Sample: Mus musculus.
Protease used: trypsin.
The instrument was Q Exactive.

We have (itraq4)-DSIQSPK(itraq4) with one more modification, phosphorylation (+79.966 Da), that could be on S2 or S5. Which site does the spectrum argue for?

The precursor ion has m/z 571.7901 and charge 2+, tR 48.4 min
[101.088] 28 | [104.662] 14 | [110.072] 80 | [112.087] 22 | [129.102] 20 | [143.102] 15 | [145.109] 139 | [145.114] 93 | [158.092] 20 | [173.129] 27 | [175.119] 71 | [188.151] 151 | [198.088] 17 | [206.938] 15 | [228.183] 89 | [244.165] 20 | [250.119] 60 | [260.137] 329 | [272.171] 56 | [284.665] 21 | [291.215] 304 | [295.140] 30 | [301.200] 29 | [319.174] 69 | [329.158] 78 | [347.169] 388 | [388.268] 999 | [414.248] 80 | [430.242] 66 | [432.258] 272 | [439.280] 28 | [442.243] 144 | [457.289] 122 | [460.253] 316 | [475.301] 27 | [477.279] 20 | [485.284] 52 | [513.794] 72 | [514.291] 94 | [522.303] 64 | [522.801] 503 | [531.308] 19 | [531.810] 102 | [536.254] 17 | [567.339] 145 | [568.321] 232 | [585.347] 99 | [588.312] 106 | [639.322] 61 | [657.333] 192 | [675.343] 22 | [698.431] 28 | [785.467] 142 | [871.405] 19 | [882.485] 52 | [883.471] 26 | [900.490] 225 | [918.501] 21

The signal assigned to b2 at 347.169, b3 at 460.253 and b4 at 588.312 is compatible with S5 and not with S2. (itraq4)-DSIQS(ph)PK(itraq4), with S5 as the site.

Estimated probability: 99%
Fragment assignments:
| m/z | ion |
|---|---|
| 291.215 | y1 |
| 388.268 | y2 |
| 260.137 | b1 |
| 347.169 | b2 |
| 460.253 | b3 |
| 588.312 | b4 |
| 457.289 | y3-H3PO4 |
| 585.347 | y4-H3PO4 |
| 698.431 | y5-H3PO4 |
| 785.467 | y6-H3PO4 |
| 329.158 | b2-H2O |
| 442.243 | b3-H2O |
| 657.333 | b5-H3PO4 |
| 319.174 | a2 |
| 432.258 | a3 |
| 522.801 | prec-H3PO4++ |
| 145.109 | cleaved tag |